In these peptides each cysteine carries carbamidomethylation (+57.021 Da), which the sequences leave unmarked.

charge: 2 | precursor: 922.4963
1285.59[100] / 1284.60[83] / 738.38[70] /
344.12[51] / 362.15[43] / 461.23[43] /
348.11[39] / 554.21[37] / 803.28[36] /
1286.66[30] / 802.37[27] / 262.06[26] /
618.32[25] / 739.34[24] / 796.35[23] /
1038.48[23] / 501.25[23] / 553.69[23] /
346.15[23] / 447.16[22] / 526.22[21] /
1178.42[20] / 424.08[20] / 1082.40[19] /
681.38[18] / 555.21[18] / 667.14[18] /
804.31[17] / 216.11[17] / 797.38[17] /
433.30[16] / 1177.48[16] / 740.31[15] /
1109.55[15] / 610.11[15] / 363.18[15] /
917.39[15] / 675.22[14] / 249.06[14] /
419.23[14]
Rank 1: ITM(ox)VVPGDNGIIEQLTK 0.90
Theoretical neutral mass: 1842.9761 Da | Share of listed intensity explained: 25% | Backbone bonds with an ion: 4 of 16 | Protein: Acetolactate synthase small subunit (Tery_1850, Q114G8) | Protein positions: 46-62 | Measured neutral mass: 1842.978 Da | Order not shown by the fragments: I1-M3, P6-I12, E13-K17
Peak identities: 618.32 -> y_5 | 1284.60 -> y_12 | 362.15 -> b_3 | 461.23 -> b_4 | 344.12 -> b_3-H2O | 433.30 -> a_4 | 363.18 -> b_3 iso1

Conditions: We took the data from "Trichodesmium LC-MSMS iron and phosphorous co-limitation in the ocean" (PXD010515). Species sampled: Trichodesmium erythraeum IMS101. Digestion: trypsin. Measured on Orbitrap Fusion. Fragment masses are of low resolution, good to about 0.5 m/z.